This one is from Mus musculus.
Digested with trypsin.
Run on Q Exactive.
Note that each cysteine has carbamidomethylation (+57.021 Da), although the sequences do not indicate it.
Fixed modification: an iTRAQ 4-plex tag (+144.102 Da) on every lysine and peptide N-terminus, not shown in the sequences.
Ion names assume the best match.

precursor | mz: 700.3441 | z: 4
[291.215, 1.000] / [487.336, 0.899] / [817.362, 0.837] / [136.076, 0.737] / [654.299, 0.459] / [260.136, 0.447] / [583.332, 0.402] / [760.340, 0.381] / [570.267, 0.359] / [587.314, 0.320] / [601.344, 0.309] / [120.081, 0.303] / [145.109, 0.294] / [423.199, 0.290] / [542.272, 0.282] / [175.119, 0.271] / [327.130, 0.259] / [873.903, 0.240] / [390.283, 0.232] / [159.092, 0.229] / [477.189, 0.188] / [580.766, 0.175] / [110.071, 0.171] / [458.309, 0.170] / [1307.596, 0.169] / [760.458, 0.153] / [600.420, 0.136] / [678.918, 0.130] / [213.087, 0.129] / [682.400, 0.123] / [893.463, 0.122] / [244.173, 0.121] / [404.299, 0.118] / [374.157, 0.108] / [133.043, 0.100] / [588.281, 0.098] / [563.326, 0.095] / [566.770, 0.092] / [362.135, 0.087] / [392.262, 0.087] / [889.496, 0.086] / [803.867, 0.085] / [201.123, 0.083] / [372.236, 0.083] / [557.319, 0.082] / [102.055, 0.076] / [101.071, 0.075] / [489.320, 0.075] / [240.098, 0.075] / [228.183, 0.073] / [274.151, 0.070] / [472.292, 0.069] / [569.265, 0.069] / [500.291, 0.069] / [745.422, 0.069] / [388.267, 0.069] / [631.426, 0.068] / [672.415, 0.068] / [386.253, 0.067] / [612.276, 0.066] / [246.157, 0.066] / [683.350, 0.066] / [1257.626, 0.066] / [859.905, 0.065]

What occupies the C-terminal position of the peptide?
Residue: lysine (K).

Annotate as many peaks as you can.
291.22	y1 +K
390.28	y2 +V
487.34	y3 +P
244.17	y3²⁺
600.42	y4 +L
760.46	y5 +C
889.50	y6 +E
477.19	b3 +CGD
580.77	b10²⁺
1307.60	b11 +F
654.30	b11²⁺
760.34	b13²⁺ +PD
817.36	b14²⁺ +N
873.90	b15²⁺ +L
213.09	int(PD)
327.13	int(PDN)
102.06	E immonium
120.08	F immonium
133.04	C(cam) immonium
136.08	Y immonium
145.11	tag ion

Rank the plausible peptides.
CGDASRPNSAFPDNLYECLPVK
Assignment confidence: secure, 99%